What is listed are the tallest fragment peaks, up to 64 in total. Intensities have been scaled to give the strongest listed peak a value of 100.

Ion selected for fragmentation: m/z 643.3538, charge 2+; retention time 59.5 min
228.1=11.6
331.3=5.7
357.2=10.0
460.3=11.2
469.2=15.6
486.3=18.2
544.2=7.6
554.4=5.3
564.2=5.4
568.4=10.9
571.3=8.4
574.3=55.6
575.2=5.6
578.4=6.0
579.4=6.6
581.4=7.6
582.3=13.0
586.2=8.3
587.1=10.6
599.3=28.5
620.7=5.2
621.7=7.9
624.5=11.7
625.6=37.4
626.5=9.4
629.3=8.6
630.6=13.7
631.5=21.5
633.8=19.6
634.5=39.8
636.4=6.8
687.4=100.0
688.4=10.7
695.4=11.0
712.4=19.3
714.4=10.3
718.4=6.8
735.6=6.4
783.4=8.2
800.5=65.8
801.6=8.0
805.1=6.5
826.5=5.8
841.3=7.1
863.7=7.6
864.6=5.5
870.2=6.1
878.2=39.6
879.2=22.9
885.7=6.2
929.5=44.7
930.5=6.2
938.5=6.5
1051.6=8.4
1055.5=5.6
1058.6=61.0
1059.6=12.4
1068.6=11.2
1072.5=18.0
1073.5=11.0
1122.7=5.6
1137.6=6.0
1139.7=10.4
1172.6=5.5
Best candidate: LNEEILNELAK
Match confidence: firm
Mass error: +0.4 ppm | Share of listed intensity explained: 64% | Bond coverage: 10 of 10 | Protein match: Peptidase, M24 family (CD630_22610, Q185D0) | Location: 234-244 | Protein's organism: Clostridioides difficile | Precursor neutral mass: 1284.693 Da
Peak annotations:
228.1=11.6 b2
331.3=5.7 y3
357.2=10.0 b3
460.3=11.2 y4
469.2=15.6 b4-NH3
486.3=18.2 b4
544.2=7.6 n/a
554.4=5.3 n/a
564.2=5.4 n/a
568.4=10.9 n/a
571.3=8.4 a5
574.3=55.6 y5
575.2=5.6 y5 13C
578.4=6.0 n/a
579.4=6.6 n/a
581.4=7.6 b5-H2O
582.3=13.0 b5-NH3
586.2=8.3 n/a
587.1=10.6 y10(2+)
599.3=28.5 b5
620.7=5.2 n/a
621.7=7.9 n/a
624.5=11.7 n/a
625.6=37.4 n/a
626.5=9.4 n/a
629.3=8.6 n/a
630.6=13.7 n/a
631.5=21.5 n/a
633.8=19.6 n/a
634.5=39.8 parent-H2O(2+)
636.4=6.8 n/a
687.4=100.0 y6
688.4=10.7 y6 13C
695.4=11.0 b6-NH3
712.4=19.3 b6
714.4=10.3 n/a
718.4=6.8 n/a
735.6=6.4 n/a
783.4=8.2 y7-NH3
800.5=65.8 y7
801.6=8.0 y7 13C
805.1=6.5 n/a
826.5=5.8 b7
841.3=7.1 n/a
863.7=7.6 n/a
864.6=5.5 n/a
870.2=6.1 n/a
878.2=39.6 n/a
879.2=22.9 n/a
885.7=6.2 n/a
929.5=44.7 y8
930.5=6.2 y8 13C
938.5=6.5 b8-NH3
1051.6=8.4 b9-NH3
1055.5=5.6 n/a
1058.6=61.0 y9
1059.6=12.4 y9 13C
1068.6=11.2 b9
1072.5=18.0 n/a
1073.5=11.0 n/a
1122.7=5.6 b10-NH3
1137.6=6.0 n/a
1139.7=10.4 b10
1172.6=5.5 y10

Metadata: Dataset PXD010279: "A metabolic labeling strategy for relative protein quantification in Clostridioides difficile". Derived from Clostridioides difficile 630. Experimental condition: strain: 630Δerm; material: cells; extract: cytosolic protein fraction; medium: brain heart infusion (BHI) complex medium; time: late exponential phase; internal standard: 15N-labelled cells grown on 15N-CDCM. The protease here was trypsin. These are CID spectra acquired on LTQ Orbitrap Velos. MS2 resolution: low (0.5 m/z tolerance).